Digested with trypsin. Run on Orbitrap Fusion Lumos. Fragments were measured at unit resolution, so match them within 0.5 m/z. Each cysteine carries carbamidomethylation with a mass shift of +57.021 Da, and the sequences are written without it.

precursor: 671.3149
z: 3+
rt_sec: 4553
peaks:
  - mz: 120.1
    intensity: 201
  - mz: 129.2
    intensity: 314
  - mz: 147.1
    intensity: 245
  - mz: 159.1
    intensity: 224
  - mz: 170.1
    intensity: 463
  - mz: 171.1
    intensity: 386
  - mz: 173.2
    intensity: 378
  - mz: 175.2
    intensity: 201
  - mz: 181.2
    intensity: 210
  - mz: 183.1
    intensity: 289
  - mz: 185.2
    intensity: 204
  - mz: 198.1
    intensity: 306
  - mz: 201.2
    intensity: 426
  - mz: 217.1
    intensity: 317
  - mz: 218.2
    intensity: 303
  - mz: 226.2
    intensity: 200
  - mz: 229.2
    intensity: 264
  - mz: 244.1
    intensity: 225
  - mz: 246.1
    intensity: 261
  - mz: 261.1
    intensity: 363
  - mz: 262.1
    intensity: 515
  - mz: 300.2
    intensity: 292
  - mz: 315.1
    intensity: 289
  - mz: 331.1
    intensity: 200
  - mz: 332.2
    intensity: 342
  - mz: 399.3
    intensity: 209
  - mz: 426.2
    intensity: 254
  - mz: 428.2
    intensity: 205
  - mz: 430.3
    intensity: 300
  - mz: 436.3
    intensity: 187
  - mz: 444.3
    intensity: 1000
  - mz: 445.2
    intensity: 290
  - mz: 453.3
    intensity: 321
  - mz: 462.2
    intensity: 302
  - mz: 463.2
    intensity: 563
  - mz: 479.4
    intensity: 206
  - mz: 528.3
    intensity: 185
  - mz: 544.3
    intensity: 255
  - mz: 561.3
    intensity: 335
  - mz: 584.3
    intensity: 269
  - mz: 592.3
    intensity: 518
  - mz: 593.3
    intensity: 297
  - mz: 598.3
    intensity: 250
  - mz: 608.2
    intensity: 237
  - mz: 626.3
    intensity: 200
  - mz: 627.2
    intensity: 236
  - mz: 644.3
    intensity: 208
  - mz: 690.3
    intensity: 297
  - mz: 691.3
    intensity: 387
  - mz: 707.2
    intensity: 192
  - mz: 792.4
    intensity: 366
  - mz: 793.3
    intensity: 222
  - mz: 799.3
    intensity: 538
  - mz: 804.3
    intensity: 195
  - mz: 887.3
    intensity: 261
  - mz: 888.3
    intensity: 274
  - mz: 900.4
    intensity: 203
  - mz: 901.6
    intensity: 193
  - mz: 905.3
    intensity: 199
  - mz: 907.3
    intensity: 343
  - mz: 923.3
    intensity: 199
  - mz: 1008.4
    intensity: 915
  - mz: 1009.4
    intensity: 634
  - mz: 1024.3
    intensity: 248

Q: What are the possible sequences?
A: {"NM[Oxidation]SIVENTVTDTVEMANK": 0.99}

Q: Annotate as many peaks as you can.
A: 147.1: y1+; 261.1: y2+; 332.2: y3+; 463.2: y4+; 592.3: y5+; 691.3: y6+; 792.4: y7+; 907.3: y8+; 1008.4: y9+; 262.1: b2+; 462.2: b4+; 561.3: b5+; 690.3: b6+; 804.3: b7+; 905.3: b8+; 129.2: y1-H2O+; 315.1: y3-NH3+; 331.1: b3-H2O+; 887.3: b8-H2O+; 888.3: b8-NH3+; 244.1: y2-NH3+ or b2-H2O+; 544.3: b10-H2O++ or b5-NH3+; 793.3: y7+ 13C; 1009.4: y9+ 13C